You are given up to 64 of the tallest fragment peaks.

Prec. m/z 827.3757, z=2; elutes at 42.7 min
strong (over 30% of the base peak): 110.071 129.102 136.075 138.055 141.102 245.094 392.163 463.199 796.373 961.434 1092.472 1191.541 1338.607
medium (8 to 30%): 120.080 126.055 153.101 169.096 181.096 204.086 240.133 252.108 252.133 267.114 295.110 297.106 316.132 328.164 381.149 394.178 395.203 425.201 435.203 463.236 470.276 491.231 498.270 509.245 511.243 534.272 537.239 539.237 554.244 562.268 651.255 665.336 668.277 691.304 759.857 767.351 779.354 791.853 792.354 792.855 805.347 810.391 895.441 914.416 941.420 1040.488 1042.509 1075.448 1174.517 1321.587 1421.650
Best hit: APM[+15.9949]FVMGVNHEKYD
Match confidence: 0.99
Backbone bonds with an ion: 11 of 13
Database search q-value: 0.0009
Order not shown by the fragments: G7-V8, Y13-D14
Marked peaks: 110.071: immonium H; 120.080: immonium F; 136.075: immonium Y; 141.102: a2; 169.096: b2; 252.133: b3-64; 297.106: y2; 316.132: b3; 381.149: int. NHE; 392.163: int. PM[+15.9949]F; 394.178: int. M[+15.9949]FV; 395.203: int. HEK; 425.201: y3; 435.203: a4; 463.199: b4; 491.231: int. PM[+15.9949]FV; 498.270: b5-64; 509.245: int. NHEK; 534.272: a5; 554.244: y4; 562.268: b5; 691.304: y5; 759.857: y13-64^2; 791.853: y13^2; 792.354: y13^2 M+1; 792.855: y13^2 M+2; 805.347: y6; 961.434: y8; 1075.448: y9-17; 1092.472: y9; 1174.517: y10-17; 1191.541: y10; 1321.587: y11-17; 1338.607: y11; 1421.650: y12-64

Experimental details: The sample was taken from Homo sapiens. Data were acquired on peptides that had not been treated with a protease. The fragmentation method was HCD, and the measurements were made on LTQ Orbitrap.